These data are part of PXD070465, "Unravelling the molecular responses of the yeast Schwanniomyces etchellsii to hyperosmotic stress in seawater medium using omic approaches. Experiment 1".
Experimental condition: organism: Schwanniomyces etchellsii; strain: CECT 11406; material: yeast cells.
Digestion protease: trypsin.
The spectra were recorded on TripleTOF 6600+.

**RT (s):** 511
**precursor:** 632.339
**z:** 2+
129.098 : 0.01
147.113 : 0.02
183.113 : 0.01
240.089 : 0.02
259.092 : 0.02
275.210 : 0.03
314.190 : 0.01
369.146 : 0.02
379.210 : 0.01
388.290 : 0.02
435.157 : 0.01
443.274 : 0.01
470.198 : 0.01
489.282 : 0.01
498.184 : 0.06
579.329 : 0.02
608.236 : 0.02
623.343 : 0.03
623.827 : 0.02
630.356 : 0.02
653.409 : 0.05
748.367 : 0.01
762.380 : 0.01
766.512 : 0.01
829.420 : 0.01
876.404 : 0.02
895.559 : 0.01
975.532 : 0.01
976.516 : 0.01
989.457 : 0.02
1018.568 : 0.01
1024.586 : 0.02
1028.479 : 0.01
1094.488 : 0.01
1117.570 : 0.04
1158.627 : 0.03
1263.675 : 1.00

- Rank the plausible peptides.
  [-17.0265]-QQEEIQHIKK
P(correct): 99%

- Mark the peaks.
  y1 (147.113) | y2 (275.210) | b3 (369.146) | internal IQH (379.210) | y3 (388.290) | b4 (498.184) | parent-H2O++ (623.343) | parent-NH3++ (623.827) | y5 (653.409) | b8 (989.457) | y8 (1024.586) | b9 (1117.570) | parent (1263.675)

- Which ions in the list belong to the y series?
  y1, y2, y3, y5 and y8.